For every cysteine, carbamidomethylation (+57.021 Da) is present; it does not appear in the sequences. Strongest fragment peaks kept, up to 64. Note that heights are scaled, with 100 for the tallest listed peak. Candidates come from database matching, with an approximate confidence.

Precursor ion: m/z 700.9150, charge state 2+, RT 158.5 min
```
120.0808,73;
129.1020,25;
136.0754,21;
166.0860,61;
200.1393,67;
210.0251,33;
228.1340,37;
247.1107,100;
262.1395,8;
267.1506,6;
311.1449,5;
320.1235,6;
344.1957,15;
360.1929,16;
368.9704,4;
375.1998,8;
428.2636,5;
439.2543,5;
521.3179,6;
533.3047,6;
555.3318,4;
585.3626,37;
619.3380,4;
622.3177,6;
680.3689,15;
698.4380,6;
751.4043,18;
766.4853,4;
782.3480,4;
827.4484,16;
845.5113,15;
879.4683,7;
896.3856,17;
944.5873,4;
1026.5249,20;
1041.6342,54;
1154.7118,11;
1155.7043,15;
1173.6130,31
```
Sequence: VM[Oxidation]LPVFLPLVEK
Confidence: 99%
Mods: oxidation on M2; Molecular formula: C68H113N13O16S; Explained intensity: 46%; Source protein: Importin N-terminal domain-containing protein (imb-3, Q9N5V3); Location: 351-362; Species: Caenorhabditis elegans
Peaks accounted for: 120.0808 (F immonium), 129.1020 (y1-H2O), 247.1107 (b2), 344.1957 (int. PVF), 360.1929 (b3), 439.2543 (int. PLVE), 521.3179 (y9^2+), 585.3626 (y5), 698.4380 (y6), 845.5113 (y7), 944.5873 (y8), 1041.6342 (y9), 1154.7118 (y10)
Likely co-fragmented peptide: NIFFQAFSSLAR, charge 2, m/z 700.87; its peaks: 228.1340 (b2), 375.1998 (b3), 533.3047 (y5), 680.3689 (y6), 751.4043 (y7), 879.4683 (y8)

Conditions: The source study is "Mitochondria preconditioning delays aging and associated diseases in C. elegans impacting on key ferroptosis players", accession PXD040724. Sample organism: Caenorhabditis elegans. Proteolytic enzyme: trypsin. Mass spectrometer: Q Exactive.